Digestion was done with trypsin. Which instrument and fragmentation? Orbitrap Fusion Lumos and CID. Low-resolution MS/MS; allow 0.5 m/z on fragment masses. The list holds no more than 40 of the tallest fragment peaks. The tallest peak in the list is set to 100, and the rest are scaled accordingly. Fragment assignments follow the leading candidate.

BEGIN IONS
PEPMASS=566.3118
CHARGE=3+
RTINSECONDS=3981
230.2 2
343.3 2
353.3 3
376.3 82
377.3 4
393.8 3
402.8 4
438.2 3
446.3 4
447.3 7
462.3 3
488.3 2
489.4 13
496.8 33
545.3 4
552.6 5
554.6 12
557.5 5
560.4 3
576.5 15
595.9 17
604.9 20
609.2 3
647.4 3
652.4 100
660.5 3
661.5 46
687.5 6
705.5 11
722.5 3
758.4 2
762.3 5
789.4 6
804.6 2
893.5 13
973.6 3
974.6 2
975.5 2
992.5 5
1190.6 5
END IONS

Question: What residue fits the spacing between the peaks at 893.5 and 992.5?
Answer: The gap is 99.0, which matches valine (V), residue mass 99.1.

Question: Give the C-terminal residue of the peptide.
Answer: Lysine (K)

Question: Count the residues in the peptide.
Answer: It has 11 residues.

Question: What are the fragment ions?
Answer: 376.3 is y1 +K(+229.16) | 489.4 is y2 +I | 576.5 is y3 +S | 705.5 is y4 +E | 353.3 is y4²⁺ | 804.6 is y5 +V | 402.8 is y5²⁺ | 762.3 is b5 | 893.5 is b6 +M | 447.3 is b6²⁺ | 992.5 is b7 +V | 496.8 is b7²⁺ | 604.9 is b9²⁺ +ES | 661.5 is b10²⁺ +I | 687.5 is y4-H2O | 393.8 is y5-H2O²⁺ | 438.2 is b6-H2O²⁺ | 975.5 is b7-NH3 | 1190.6 is b9-H2O | 595.9 is b9-H2O²⁺ | 652.4 is b10-H2O²⁺ | 647.4 is a4 | 377.3 is y1 isotope

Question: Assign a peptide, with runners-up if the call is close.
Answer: (+229.16)-ETTNSMVESIK(+229.16)
Match confidence: very strong
Other possibilities: none